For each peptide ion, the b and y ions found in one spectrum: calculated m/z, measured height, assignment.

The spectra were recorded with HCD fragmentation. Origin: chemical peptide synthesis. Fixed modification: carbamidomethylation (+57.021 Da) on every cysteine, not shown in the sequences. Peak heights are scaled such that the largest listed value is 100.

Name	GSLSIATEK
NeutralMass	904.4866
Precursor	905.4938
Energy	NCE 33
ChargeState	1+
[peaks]
145.06: 4 (b(2))
147.11: 21 (y(1))
258.14: 26 (b(3))
276.16: 20 (y(2))
345.18: 50 (b(4))
377.20: 78 (y(3))
448.24: 100 (y(4))
458.26: 9 (b(5))
529.30: 7 (b(6))
561.32: 31 (y(5))
630.35: 12 (b(7))
648.36: 30 (y(6))
759.39: 3 (b(8))
761.44: 8 (y(7))
848.47: 2 (y(8))

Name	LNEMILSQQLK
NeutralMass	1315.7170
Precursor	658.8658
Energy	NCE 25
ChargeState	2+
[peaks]
147.11: 11 (y(1))
228.13: 45 (b(2))
260.20: 7 (y(2))
357.18: 44 (b(3))
388.26: 6 (y(3))
415.26: 1 (y(7)++)
488.22: 31 (b(4))
516.31: 9 (y(4))
601.30: 23 (b(5))
603.35: 63 (y(5))
714.39: 6 (b(6))
716.43: 100 (y(6))
801.42: 2 (b(7))
829.51: 62 (y(7))
929.48: 1 (b(8))
960.55: 42 (y(8))
1057.53: 3 (b(9))
1089.60: 45 (y(9))
1170.62: 2 (b(10))
1203.64: 8 (y(10))

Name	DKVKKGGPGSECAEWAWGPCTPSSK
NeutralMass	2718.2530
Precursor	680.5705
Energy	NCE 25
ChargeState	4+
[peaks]
147.11: 5 (y(1))
209.62: 4 (y(4)++)
321.18: 4 (y(3))
388.68: 34 (y(7)++)
417.19: 24 (y(8)++)
418.23: 12 (y(4))
510.23: 24 (y(9)++)
519.28: 5 (y(5))
543.93: 10 (b(15)+++)
567.61: 11 (b(16)+++)
629.63: 9 (b(17)+++)
648.64: 10 (b(18)+++)
657.83: 6 (b(13)++)
722.35: 43 (b(14)++)
776.36: 37 (y(7))
815.39: 28 (b(15)++)
833.38: 45 (y(8))
850.91: 100 (b(16)++)
943.95: 22 (b(17)++)
972.46: 12 (b(18)++)
1019.46: 23 (y(9))
1090.50: 7 (y(10))